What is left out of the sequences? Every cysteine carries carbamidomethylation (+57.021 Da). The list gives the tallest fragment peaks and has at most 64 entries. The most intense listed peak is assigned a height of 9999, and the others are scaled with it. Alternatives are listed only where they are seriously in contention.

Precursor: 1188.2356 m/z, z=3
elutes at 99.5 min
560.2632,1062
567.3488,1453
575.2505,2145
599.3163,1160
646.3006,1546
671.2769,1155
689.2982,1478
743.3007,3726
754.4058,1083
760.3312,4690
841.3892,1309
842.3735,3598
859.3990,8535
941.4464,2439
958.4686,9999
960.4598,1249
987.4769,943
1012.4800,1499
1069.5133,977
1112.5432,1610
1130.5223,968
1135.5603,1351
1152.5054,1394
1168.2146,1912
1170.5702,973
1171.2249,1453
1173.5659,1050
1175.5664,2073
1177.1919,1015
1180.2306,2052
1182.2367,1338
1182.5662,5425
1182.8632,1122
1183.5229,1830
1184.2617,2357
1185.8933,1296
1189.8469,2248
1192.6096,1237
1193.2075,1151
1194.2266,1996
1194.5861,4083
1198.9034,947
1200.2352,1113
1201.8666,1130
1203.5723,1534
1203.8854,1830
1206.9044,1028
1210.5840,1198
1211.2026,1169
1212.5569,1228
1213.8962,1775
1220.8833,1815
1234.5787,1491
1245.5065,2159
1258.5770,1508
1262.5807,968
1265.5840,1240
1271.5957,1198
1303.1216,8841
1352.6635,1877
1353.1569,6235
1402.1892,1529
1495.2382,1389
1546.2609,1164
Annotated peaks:
y10++	560.26
y12++ +GD	646.30
y23++	1303.12
y24++ +V	1352.66
y25++ +V	1402.19
b5	575.25
b6 +N	689.30
b7 +A	760.33
b8 +V	859.40
b9 +V	958.47
b6-H2O	671.28
b7-NH3	743.30
b8-H2O	841.39
b8-NH3	842.37
b9-NH3	941.45
precursor-H2O+++	1182.24
precursor-NH3+++	1182.57
First choice: DLMNTNAVVPDWLQDLILGYGDPASAHYTNMK, possible, 60%

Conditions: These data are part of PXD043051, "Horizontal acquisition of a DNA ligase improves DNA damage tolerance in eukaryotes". The sample was taken from Adineta vaga. Sample conditions: material: whole animal soluble protein extract. Digestion: trypsin. Instrument = timsTOF Pro.